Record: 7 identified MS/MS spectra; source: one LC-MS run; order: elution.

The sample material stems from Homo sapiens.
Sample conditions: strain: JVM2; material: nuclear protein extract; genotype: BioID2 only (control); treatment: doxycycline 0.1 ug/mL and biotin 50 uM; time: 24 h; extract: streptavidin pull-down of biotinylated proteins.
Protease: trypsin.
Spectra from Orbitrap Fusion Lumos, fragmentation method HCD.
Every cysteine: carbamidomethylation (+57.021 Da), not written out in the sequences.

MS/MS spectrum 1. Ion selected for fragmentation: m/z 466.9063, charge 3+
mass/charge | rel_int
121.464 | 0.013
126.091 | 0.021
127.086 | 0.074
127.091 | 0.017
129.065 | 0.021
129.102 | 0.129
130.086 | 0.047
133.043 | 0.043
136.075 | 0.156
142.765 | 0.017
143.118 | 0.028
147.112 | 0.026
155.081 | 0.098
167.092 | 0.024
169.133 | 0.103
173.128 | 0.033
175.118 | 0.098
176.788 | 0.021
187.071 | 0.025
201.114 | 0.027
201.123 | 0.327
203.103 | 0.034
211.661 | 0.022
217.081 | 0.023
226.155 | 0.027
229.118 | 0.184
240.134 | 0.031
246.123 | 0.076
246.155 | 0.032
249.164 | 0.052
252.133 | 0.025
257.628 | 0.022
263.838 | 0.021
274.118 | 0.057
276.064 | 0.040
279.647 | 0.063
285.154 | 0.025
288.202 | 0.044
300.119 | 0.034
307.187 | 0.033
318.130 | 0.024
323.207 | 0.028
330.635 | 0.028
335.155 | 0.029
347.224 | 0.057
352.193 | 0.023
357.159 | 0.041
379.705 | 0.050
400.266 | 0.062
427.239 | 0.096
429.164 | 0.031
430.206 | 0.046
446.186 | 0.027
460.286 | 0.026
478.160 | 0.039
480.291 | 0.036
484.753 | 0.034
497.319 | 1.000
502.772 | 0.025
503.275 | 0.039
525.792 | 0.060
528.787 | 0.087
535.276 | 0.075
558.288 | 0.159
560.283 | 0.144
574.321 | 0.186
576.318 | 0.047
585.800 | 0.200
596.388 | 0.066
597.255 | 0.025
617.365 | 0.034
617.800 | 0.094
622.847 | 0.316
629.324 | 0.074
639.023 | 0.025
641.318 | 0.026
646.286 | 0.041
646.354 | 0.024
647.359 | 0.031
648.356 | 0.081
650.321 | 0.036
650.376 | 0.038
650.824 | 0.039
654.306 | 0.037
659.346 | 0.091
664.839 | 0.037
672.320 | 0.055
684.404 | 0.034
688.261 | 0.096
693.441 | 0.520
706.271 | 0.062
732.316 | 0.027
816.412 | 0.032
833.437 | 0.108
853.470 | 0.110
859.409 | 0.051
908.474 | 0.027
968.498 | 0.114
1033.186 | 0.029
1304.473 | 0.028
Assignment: VETTDCPVPPKR
Confidence in the match: secure, 99%
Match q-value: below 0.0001
Interpreted peaks: 133.043: immonium C(cam) | 175.118: y1+ | 201.123: a2+ | 203.103: internal TT | 217.081: internal TD | 226.155: internal PK | 229.118: b2+ | 249.164: y4++ | 276.064: internal DC | 300.119: internal TTD-H2O | 318.130: internal TTD | 323.207: internal PPK | 347.224: y6++ | 357.159: internal CPV | 400.266: y3+ | 427.239: y7++ | 478.160: internal TTDC | 480.291: y4-NH3+ | 484.753: y8++ | 497.319: y4+ | 535.276: y9++ | 585.800: y10++ | 596.388: y5+ | 641.318: y11-H2O++ | 650.321: y11++ | 650.824: y11++ 13C | 688.261: b6-H2O+ | 693.441: y6+ | 706.271: b6+ | 853.470: y7+ | 968.498: y8+

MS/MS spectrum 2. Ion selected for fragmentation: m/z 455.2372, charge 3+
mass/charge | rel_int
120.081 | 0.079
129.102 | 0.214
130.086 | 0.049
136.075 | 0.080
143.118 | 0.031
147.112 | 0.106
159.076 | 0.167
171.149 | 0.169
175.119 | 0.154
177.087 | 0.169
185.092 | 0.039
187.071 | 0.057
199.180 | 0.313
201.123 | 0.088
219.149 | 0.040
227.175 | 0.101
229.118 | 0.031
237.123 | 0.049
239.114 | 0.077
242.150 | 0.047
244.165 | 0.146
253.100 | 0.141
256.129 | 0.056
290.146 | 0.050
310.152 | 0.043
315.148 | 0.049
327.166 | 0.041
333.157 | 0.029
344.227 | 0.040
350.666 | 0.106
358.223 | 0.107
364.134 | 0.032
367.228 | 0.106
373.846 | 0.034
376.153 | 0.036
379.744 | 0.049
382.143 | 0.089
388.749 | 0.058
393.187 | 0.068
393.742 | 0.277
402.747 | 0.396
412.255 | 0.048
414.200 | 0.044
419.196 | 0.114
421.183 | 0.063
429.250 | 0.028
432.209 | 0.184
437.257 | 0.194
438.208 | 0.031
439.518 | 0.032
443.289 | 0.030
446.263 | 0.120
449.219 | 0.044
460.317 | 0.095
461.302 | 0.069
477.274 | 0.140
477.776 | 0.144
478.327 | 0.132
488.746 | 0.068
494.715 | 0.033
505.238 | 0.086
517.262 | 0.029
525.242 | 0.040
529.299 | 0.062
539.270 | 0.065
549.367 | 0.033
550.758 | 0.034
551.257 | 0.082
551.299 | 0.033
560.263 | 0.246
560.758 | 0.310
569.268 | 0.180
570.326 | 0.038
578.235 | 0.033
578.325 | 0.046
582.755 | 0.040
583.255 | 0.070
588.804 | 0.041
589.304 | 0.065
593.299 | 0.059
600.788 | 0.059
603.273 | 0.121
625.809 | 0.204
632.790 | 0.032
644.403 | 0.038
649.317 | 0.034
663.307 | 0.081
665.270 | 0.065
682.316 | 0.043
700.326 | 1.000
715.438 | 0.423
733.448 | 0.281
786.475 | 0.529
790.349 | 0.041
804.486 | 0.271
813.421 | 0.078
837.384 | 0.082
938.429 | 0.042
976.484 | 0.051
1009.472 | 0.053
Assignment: ILQATHPPSEDR
Confidence in the match: secure, 99%
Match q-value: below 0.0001
Interpreted peaks: 175.119: y1+ | 199.180: a2+ | 227.175: b2+ | 290.146: y2+ | 310.152: internal ATH | 350.666: y6++ | 438.208: internal QATH | 505.238: y9++ | 560.263: y10-H2O++ | 560.758: y10-NH3++ | 569.268: y10++ | 603.273: y5+ | 625.809: y11++ | 682.316: y6-H2O+ | 700.326: y6+ | 837.384: y7+ | 938.429: y8+ | 1009.472: y9+

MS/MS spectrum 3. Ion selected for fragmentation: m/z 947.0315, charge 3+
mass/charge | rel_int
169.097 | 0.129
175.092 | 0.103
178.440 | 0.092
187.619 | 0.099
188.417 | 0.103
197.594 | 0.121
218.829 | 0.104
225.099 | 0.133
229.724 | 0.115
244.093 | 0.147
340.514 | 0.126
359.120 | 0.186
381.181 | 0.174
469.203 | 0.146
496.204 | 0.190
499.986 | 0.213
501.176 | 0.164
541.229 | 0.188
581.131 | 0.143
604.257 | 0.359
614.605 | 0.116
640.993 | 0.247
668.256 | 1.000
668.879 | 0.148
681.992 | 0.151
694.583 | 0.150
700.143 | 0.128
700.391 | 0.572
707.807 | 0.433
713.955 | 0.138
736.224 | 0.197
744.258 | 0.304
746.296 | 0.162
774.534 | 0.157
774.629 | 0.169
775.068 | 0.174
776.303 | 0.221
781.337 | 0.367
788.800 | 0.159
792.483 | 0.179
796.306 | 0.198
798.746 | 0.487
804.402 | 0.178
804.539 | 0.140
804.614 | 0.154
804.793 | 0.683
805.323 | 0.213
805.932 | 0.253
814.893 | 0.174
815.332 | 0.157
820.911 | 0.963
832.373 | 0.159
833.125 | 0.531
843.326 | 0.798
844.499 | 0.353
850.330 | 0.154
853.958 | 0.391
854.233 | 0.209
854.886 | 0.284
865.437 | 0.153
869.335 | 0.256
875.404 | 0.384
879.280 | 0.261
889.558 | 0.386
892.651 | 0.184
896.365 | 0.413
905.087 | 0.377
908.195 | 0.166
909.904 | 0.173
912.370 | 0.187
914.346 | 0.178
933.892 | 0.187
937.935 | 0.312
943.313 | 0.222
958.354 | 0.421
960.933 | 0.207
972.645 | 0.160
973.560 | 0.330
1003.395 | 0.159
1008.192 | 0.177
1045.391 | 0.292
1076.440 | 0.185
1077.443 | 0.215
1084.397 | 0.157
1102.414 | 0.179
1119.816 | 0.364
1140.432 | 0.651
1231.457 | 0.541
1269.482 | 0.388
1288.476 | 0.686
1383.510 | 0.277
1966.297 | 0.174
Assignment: SHEM[+15.9949]ENVDSGEGPANEDEDIGDDSM[+15.9949]K
Confidence in the match: secure, 99%
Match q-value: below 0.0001
Interpreted peaks: 225.099: b2+ | 244.093: internal GEG | 359.120: internal NED | 381.181: y3+ | 496.204: y4+ | 501.176: b4+ | 604.257: y6-CH4SO+ | 668.256: y6+ | 744.258: b6+ | 776.303: y14++ | 781.337: y7+ | 796.306: y15-NH3++ | 815.332: a7+ | 832.373: y8-CH4SO+ | 843.326: b7+ | 850.330: b16++ | 869.335: y16++ | 896.365: y8+ | 958.354: b8+ | 1045.391: b9+ | 1076.440: y10-CH4SO+ | 1077.443: y10-CH4SO+ 13C | 1084.397: b10-H2O+ | 1102.414: b10+ | 1140.432: y10+ | 1231.457: b11+ | 1269.482: y11+ | 1288.476: b12+ | 1383.510: y12+

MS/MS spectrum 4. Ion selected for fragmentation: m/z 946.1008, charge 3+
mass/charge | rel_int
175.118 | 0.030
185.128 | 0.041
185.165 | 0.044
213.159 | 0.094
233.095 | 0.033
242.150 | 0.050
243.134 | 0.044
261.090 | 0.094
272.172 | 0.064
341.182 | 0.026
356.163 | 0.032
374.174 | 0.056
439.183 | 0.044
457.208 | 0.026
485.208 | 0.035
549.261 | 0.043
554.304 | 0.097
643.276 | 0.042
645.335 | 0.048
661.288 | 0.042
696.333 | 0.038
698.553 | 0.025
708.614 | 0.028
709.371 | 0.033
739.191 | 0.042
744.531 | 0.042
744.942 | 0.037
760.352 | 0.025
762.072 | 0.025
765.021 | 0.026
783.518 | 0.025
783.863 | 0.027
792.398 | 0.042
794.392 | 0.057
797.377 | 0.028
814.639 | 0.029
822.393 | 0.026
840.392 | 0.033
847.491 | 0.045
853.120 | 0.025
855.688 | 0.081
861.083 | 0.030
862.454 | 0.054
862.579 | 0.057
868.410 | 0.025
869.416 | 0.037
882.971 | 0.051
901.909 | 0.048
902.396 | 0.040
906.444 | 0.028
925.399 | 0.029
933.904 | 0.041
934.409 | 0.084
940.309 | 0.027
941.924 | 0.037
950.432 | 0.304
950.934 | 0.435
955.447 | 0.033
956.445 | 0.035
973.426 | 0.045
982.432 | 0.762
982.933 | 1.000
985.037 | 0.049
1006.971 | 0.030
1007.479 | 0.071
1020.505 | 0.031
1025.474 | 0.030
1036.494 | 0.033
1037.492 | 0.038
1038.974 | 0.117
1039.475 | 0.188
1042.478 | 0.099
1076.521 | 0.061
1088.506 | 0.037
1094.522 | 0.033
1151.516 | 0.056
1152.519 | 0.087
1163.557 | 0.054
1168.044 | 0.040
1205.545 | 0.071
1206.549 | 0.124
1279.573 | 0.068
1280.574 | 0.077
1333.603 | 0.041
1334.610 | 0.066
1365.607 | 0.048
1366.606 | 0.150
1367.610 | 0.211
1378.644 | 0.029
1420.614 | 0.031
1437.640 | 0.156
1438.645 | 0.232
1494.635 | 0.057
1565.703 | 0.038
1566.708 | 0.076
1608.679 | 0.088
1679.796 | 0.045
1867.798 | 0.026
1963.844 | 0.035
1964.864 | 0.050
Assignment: EMLESAVLPPEDM[+15.9949]SQSGPSGSHPQGPR
Confidence in the match: probable, 90%
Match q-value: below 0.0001
Interpreted peaks: 175.118: y1+ | 233.095: a2+ | 261.090: b2+ | 272.172: y2+ | 356.163: b3-H2O+ | 374.174: b3+ | 439.183: internal PPED | 485.208: b4-H2O+ | 554.304: y5+ | 643.276: b6-H2O+ | 661.288: b6+ | 760.352: b7+ | 901.909: y18-CH4SO++ | 925.399: y18-NH3++ | 933.904: y18++ | 934.409: y18++ 13C | 950.432: y19-CH4SO++ | 950.934: y19-CH4SO++ 13C | 973.426: y19-H2O++ | 982.432: y19++ | 982.933: y19++ 13C | 1006.971: y20-CH4SO++ | 1007.479: y20-CH4SO++ 13C | 1038.974: y20++ | 1039.475: y20++ 13C | 1076.521: y11+ | 1088.506: y21++ | 1163.557: y12+ | 1378.644: y14+ | 1963.844: y19+
Likely interfering peptide: ALVNCQYSSATFSTGER, 2+, precursor 945.94. Ions: 185.128: b2+ | 549.261: y5+ | 696.333: y6+ | 797.377: y7+ | 868.410: y8+ | 955.447: y9+ | 1042.478: y10+ | 1205.545: y11+ | 1333.603: y12+

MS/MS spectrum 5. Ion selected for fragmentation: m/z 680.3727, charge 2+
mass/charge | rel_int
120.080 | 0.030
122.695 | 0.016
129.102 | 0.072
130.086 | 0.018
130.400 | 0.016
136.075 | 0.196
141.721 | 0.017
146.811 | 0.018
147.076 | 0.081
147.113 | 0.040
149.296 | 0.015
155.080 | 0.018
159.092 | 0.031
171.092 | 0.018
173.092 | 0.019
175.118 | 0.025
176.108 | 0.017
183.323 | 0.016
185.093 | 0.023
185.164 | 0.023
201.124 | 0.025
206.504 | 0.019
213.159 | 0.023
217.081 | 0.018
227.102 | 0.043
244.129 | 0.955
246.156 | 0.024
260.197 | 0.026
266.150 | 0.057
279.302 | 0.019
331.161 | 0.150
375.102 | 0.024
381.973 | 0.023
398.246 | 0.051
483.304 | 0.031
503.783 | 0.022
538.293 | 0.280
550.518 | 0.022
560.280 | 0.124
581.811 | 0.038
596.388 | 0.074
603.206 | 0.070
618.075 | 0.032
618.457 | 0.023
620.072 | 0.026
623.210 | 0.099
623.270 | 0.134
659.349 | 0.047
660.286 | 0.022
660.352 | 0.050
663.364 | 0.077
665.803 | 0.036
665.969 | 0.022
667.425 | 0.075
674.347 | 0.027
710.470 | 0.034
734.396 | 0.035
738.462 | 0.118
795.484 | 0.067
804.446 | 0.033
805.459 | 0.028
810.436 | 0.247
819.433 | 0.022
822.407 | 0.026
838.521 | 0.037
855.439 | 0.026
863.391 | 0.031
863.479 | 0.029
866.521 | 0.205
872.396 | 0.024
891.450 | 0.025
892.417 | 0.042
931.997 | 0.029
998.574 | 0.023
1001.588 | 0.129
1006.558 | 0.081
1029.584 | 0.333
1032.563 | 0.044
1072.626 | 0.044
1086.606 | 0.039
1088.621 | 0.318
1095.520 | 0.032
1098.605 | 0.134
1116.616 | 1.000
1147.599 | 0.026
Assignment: RNLVLAAGAYSPQ
Confidence in the match: secure, 99%
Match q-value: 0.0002
Interpreted peaks: 136.075: immonium Y | 147.076: y1+ | 185.093: internal SP | 185.164: internal LV-CO | 213.159: internal LV | 227.102: y2-NH3+ | 244.129: y2+ | 331.161: y3+ | 398.246: b8++ | 483.304: b4+ | 596.388: b5+ | 667.425: b6+ | 710.470: a7+ | 738.462: b7+ | 795.484: b8+ | 838.521: a9+ | 866.521: b9+ | 1001.588: a10+ | 1029.584: b10+ | 1088.621: a11+ | 1098.605: b11-H2O+ | 1116.616: b11+

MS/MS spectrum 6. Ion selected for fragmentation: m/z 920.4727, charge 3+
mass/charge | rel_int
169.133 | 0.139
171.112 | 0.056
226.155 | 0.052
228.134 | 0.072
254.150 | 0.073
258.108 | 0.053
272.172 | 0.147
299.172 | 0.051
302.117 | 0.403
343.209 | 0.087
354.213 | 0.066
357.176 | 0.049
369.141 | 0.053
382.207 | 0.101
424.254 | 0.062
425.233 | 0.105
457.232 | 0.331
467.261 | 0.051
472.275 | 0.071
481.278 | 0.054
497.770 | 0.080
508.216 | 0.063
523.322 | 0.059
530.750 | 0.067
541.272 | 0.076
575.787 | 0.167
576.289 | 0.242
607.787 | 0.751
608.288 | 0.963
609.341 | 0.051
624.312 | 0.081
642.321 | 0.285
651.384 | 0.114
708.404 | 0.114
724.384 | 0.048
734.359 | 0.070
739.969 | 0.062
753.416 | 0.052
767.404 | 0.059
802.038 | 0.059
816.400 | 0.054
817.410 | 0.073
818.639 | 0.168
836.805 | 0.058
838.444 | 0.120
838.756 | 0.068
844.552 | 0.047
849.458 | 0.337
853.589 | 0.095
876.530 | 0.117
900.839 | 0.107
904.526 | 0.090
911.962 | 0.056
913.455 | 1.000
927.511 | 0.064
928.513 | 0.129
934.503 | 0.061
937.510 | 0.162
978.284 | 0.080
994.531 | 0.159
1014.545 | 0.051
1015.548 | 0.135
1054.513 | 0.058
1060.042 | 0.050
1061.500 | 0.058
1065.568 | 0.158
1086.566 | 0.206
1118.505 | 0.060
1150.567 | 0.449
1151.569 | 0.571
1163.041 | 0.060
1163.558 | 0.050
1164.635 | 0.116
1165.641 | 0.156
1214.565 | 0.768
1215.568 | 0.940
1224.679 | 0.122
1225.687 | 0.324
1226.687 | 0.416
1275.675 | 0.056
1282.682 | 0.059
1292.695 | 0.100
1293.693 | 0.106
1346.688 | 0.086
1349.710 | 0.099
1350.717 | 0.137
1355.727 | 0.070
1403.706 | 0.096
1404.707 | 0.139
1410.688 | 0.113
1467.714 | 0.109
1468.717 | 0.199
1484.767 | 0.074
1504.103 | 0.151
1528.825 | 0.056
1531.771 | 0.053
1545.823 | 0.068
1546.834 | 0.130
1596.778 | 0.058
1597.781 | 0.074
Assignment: AVQGGGATPVVGAVQGPVPGM[+15.9949]PPM[+15.9949]TQAPR
Confidence in the match: secure, 99%
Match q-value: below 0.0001
Interpreted peaks: 171.112: b2+ | 228.134: internal VGA | 254.150: internal GPV | 272.172: y2+ | 299.172: b3+ | 302.117: internal PGM[+15.9949] | 343.209: y3+ | 382.207: internal VQGP | 424.254: internal PVVGA | 425.233: y8-CH4SO++ | 457.232: y8++ | 523.322: internal PVVGAV | 530.750: y9++ | 541.272: b7+ | 575.787: y11-CH4SO++ | 607.787: y11++ | 608.288: y11++ 13C | 624.312: b8-H2O+ | 642.321: b8+ | 734.359: y14++ | 816.400: y7+ | 838.444: b10+ | 849.458: y8-CH4SO+ | 913.455: y8+ | 937.510: b11+ | 994.531: b12+ | 1065.568: b13+ | 1150.567: y11-CH4SO+ | 1151.569: y11-CH4SO+ 13C | 1164.635: b14+ | 1165.641: b14+ 13C | 1214.565: y11+ | 1215.568: y11+ 13C | 1275.675: b15-NH3+ | 1292.695: b15+ | 1293.693: b15+ 13C | 1346.688: y13-CH4SO+ | 1349.710: b16+ | 1350.717: b16+ 13C | 1403.706: y14-CH4SO+ | 1404.707: y14-CH4SO+ 13C | 1410.688: y13+ | 1467.714: y14+ | 1528.825: b18-NH3+ | 1531.771: y15-CH4SO+

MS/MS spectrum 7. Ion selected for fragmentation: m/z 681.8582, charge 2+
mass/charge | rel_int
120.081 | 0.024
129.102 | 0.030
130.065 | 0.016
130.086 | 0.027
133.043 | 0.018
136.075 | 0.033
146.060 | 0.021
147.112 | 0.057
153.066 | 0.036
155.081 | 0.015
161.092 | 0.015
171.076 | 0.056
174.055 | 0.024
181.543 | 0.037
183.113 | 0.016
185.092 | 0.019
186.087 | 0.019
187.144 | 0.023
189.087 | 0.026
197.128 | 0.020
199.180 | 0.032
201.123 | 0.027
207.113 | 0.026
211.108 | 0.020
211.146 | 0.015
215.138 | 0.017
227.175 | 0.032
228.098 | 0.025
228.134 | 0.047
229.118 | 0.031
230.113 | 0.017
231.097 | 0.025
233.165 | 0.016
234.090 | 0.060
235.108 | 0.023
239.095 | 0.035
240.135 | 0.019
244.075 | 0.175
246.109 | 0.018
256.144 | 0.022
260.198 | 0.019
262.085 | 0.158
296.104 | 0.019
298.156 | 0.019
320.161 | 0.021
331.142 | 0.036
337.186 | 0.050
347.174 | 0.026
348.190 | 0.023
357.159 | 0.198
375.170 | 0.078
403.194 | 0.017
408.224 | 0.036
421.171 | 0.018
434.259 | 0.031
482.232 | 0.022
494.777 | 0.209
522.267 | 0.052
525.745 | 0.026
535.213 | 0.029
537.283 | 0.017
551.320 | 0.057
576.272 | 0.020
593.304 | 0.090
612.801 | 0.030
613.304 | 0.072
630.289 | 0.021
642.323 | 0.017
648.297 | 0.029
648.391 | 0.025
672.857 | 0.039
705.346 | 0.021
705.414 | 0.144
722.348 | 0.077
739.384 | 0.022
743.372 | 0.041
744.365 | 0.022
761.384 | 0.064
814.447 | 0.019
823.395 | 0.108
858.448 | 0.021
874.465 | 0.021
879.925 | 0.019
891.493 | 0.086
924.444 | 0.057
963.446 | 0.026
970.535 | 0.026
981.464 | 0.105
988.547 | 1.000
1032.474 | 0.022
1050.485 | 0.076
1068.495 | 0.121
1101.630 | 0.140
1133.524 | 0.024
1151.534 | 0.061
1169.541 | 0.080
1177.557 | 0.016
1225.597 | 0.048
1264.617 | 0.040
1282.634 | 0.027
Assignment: CTLPWGTLSSLK
Confidence in the match: secure, 99%
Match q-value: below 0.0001
Interpreted peaks: 129.102: y1-H2O+ | 130.086: y1-NH3+ | 133.043: a1+ | 147.112: y1+ | 183.113: internal LS-H2O | 187.144: internal TL-CO | 197.128: internal TL-H2O | 201.123: internal LS | 211.146: internal LP | 215.138: internal TL | 234.090: a2+ | 244.075: b2-H2O+ | 260.198: y2+ | 262.085: b2+ | 347.174: a3+ | 357.159: b3-H2O+ | 375.170: b3+ | 434.259: y4+ | 494.777: y9++ | 551.320: y10++ | 642.323: internal PWGTLS | 648.391: y6+ | 672.857: precursor-H2O++ | 705.414: y7+ | 874.465: y8-NH3+ | 891.493: y8+ | 970.535: y9-H2O+ | 988.547: y9+ | 1101.630: y10+